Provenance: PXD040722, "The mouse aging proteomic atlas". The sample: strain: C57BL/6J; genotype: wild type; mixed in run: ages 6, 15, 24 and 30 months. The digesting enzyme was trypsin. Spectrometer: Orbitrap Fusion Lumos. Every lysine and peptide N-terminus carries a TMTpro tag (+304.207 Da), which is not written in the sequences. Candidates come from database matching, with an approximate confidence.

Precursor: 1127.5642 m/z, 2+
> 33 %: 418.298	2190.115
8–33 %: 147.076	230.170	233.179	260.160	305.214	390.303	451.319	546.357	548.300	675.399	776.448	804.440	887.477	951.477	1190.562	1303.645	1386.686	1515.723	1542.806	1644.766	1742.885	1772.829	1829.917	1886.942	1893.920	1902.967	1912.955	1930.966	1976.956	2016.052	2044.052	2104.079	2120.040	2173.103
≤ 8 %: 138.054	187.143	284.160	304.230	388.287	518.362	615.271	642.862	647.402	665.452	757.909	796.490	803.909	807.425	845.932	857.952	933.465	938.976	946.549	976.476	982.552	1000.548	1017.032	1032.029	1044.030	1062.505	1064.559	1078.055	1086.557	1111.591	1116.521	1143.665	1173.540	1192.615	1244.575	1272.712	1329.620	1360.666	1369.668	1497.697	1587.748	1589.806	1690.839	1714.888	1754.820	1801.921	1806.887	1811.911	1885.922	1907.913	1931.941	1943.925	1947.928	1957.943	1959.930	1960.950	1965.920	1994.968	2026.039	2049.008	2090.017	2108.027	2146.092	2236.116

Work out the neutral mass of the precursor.
Neutral mass: 2253.114 Da; formula: (m/z − 1.00728) × 2.

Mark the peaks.
y(1) 147.076, y(2) 260.160, intact tag 305.214, a(1) 390.303, b(1) 418.298, a(2) 518.362, b(2) 546.357, a(3) 647.402, b(3) 675.399, a(4) 776.448, b(10)^2+ 803.909, b(4) 804.440, b(5)-CH4SO 887.477, b(5)-H2O 933.465, b(5) 951.477, y(9) 1062.505, b(6) 1064.559, y(10)-NH3 1173.540, y(10) 1190.562, b(7) 1192.615, y(11) 1303.645, y(12)-CH4SO 1386.686, y(13)-CH4SO 1515.723, b(10)-CH4SO 1542.806, y(14)-CH4SO 1644.766, b(12)-CH4SO 1742.885, y(15)-CH4SO 1772.829, b(12) 1806.887, b(13)-CH4SO 1829.917, b(13) 1893.920, b(14)-CH4SO 1930.966, b(14)-H2O 1976.956, b(14) 1994.968, b(15)-CH4SO 2044.052

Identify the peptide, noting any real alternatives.
LQEEM[Oxidation]LQREEAESTLQ
Match confidence: secure